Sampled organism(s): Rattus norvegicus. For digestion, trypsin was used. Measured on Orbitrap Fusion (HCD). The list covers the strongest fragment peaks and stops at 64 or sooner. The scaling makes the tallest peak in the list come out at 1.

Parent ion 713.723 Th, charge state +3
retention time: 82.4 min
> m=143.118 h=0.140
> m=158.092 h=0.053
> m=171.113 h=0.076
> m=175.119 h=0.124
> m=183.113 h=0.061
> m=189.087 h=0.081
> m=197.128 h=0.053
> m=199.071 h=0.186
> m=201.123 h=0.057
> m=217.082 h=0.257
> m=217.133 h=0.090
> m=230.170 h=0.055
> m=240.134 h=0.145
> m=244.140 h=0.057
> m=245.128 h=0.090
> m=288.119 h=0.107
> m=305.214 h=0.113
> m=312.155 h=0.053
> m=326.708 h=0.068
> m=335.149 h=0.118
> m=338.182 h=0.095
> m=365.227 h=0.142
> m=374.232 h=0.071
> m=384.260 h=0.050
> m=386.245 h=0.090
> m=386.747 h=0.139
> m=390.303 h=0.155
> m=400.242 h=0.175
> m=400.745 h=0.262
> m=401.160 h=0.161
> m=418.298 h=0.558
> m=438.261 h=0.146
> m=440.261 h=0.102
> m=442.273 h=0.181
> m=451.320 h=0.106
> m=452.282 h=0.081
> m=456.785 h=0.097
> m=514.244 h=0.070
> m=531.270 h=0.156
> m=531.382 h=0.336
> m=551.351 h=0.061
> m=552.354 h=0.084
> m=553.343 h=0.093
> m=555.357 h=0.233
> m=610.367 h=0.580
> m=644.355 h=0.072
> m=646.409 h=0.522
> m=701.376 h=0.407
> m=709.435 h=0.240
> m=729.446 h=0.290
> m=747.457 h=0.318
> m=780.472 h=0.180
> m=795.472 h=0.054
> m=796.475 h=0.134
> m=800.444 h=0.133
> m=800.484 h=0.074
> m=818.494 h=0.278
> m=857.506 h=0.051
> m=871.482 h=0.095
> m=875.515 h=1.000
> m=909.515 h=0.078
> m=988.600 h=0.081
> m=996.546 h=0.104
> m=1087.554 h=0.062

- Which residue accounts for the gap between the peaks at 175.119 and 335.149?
  The separation is 160.030, consistent with cysteine (C) with carbamidomethylation at residue mass 160.031.

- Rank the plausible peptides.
  [+304.2071]-IIDTAGLSEAVGLLM[+15.9949]C[+57.0215]R
Est. probability: 0.99

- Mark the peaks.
  158.09 -> y1-NH3, 175.12 -> y1, 288.12 -> int(DTA), 305.21 -> cleaved tag, 335.15 -> y2, 390.30 -> a1, 418.30 -> b1, 531.27 -> y4-CH4SO, 531.38 -> b2, 644.36 -> y5-CH4SO, 646.41 -> b3, 701.38 -> y6-CH4SO, 729.45 -> b4-H2O, 747.46 -> b4, 800.44 -> y7-CH4SO, 800.48 -> b5-H2O, 818.49 -> b5, 857.51 -> b6-H2O, 871.48 -> y8-CH4SO, 875.52 -> b6, 988.60 -> b7, 1087.55 -> y10-CH4SO

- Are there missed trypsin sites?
  No, none.

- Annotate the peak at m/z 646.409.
  At m/z 646.409 the ion is b3, which denotes the first 3 residues (IID), charge 1+.

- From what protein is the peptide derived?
  E3 ubiquitin-protein ligase TRIM32 (Trim32, Q66H79), residues 86 to 102.

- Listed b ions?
  b1, b2, b3, b4, b5, b6 and b7.